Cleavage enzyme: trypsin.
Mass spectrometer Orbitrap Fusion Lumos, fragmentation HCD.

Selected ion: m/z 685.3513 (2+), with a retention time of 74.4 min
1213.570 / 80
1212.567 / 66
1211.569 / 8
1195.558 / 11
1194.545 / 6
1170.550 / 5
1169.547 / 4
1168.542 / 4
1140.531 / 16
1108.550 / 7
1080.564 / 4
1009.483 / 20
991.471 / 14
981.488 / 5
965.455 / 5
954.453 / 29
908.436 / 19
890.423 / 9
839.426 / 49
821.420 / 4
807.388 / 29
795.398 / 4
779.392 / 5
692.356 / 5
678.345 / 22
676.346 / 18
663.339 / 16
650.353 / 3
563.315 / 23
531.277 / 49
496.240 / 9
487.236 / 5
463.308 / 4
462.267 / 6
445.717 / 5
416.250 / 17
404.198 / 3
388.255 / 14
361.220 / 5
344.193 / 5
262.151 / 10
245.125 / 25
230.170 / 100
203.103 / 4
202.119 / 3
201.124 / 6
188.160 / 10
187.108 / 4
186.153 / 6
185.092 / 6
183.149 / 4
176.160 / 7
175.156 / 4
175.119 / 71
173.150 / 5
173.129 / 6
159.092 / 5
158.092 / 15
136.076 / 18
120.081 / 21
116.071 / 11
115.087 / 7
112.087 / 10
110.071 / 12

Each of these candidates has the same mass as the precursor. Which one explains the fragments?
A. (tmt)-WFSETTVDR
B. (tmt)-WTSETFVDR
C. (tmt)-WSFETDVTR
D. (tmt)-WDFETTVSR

Option D: (tmt)-WDFETTVSR.

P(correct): 99%
Fragment assignments: y(1) at 175.119 | y(2) at 262.151 | y(3) at 361.220 | y(4) at 462.267 | y(5) at 563.315 | y(6) at 692.356 | y(7) at 839.426 | y(8) at 954.453 | b(1) at 416.250 | b(2) at 531.277 | b(3) at 678.345 | b(4) at 807.388 | b(5) at 908.436 | b(6) at 1009.483 | b(7) at 1108.550 | y(1)-NH3 at 158.092 | y(2)-NH3 at 245.125 | y(3)-NH3 at 344.193 | y(7)-H2O at 821.420 | b(5)-H2O at 890.423 | b(6)-H2O at 991.471 | a(1) at 388.255 | a(3) at 650.353 | a(4) at 779.392 | a(6) at 981.488 | a(7) at 1080.564 | prec-H2O 2+ at 676.346 | int(TV-CO) at 173.129 | int(TT-H2O) at 185.092 | int(VS) at 187.108 | int(TV) at 201.124 | int(TT) at 203.103 | R-NH3 immonium at 112.087 | F immonium at 120.081 | W immonium at 159.092 | intact tag at 230.170